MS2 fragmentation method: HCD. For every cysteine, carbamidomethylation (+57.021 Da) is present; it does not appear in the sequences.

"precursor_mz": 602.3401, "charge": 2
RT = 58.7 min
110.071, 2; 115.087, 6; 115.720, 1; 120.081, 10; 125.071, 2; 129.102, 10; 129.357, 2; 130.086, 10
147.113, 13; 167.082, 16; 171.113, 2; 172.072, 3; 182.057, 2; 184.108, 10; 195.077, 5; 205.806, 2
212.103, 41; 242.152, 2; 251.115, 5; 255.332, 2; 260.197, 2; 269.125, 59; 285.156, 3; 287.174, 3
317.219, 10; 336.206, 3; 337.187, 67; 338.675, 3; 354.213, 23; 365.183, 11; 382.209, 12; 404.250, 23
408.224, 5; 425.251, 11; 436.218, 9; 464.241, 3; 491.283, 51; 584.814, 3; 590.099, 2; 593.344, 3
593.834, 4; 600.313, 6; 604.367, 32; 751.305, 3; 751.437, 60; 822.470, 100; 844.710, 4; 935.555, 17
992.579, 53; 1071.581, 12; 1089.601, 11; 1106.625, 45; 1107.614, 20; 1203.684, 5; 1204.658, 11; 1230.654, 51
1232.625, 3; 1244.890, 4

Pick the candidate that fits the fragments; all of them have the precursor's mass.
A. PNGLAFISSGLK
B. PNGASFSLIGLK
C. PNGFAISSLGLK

Candidate A: PNGLAFISSGLK. b and y ions matched in the spectrum: 15 for A, 8 for B and 10 for C.

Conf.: confident
Ion assignments: immonium F at 120.081 | y1-H2O+ at 129.102 | y1-NH3+ at 130.086 | y1+ at 147.113 | GL internal at 171.113 | NG internal at 172.072 | a2+ at 184.108 | b2-NH3+ at 195.077 | b2+ at 212.103 | GLA internal at 242.152 | b3-H2O+ at 251.115 | y2+ at 260.197 | b3+ at 269.125 | NGL internal at 285.156 | y3+ at 317.219 | a4+ at 354.213 | b4-NH3+ at 365.183 | b4+ at 382.209 | y4+ at 404.250 | b5-NH3+ at 436.218 | y5+ at 491.283 | prec-NH3++ at 593.834 | b6+ at 600.313 | y6+ at 604.367 | y7+ at 751.437 | y8+ at 822.470 | y9+ at 935.555 | y10+ at 992.579 | y11-NH3+ at 1089.601 | y11+ at 1106.625